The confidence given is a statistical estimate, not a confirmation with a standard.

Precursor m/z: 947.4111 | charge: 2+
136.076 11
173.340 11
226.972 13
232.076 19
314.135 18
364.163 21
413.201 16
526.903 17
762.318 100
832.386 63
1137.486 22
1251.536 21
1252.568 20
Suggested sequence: AC[+57.0215]PTDVLEM[+15.9949]VPWDGC[+57.0215]K
Match probability: 90%
Close rivals: nothing close
Modified residues: carbamidomethylation on C2, oxidation on M9 and carbamidomethylation on C15
Theoretical neutral mass: 1892.8107 Da
Precursor error: -1.6 ppm
Matched intensity: 56%
Cleavages seen: 4 of 15
Neutral mass: 1892.808 Da
What each peak is: 232.08: b2; 314.14: int PTD; 364.16: y3; 413.20: int PTDV; 762.32: y6; 1137.49: y9

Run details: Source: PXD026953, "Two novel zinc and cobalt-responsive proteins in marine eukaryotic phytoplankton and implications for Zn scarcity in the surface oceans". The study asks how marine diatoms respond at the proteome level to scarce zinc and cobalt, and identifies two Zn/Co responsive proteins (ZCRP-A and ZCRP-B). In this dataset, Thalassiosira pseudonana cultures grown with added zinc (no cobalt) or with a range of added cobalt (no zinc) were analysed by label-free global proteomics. Sample details: organism: Thalassiosira pseudonana; strain: CCMP1335; material: whole cells; treatment: zinc added (no cobalt); time: log phase; medium: EDTA-buffered trace metal seawater medium. The digesting enzyme was trypsin. Measured on Q Exactive.